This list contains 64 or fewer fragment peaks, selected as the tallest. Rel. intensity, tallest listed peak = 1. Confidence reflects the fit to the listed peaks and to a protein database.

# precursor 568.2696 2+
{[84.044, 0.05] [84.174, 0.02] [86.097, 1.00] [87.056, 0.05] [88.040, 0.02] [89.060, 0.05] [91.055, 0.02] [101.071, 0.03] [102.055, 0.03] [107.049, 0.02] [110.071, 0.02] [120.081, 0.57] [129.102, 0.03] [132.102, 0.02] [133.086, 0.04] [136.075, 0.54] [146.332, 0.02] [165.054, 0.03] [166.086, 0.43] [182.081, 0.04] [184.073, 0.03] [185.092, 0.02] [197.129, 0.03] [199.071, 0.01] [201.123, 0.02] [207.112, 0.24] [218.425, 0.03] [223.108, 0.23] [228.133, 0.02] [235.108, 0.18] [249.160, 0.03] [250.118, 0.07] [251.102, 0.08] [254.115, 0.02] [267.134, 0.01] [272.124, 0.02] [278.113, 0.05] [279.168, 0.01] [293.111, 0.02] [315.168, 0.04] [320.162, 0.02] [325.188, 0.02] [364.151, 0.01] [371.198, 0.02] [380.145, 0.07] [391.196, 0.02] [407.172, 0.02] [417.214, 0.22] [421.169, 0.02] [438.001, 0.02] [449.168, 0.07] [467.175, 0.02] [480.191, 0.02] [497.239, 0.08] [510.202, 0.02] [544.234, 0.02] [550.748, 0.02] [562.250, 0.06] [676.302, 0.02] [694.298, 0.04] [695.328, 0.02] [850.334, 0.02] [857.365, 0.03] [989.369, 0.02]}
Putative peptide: SYESINYIF (confidence 99%)
Modifications: none; Theoretical neutral mass: 1134.5233 Da; Precursor error: +1.1 ppm; Matched intensity: 69%; From protein: N6-Methyl-AMP deaminase (MAPDA, Q6DHV7); Protein positions: 324-332
Fragment ions: Imm-E-H2O 84.044, Imm-L/I 86.097, Imm-N 87.056, Imm-E 102.055, Imm-F 120.081, Imm-Y 136.075, y1 166.086, internal-SI 201.123, a2 223.108, internal-IN 228.133, internal-NY-CO 250.118, b2 251.102, internal-NY 278.113, y2 279.168, internal-YE 293.111, internal-SIN 315.168, b3 380.145, internal-INY 391.196, b4-H2O 449.168, b4 467.175, b5-H2O 562.250, b6 694.298, b7 857.365

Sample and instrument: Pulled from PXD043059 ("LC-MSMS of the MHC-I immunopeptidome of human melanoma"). Derived from Homo sapiens. Sample details: extract: MHC class I immunoprecipitated peptides. The peptides were not produced by a protease digestion step. The experiment used orbitrap as its mass spectrometer.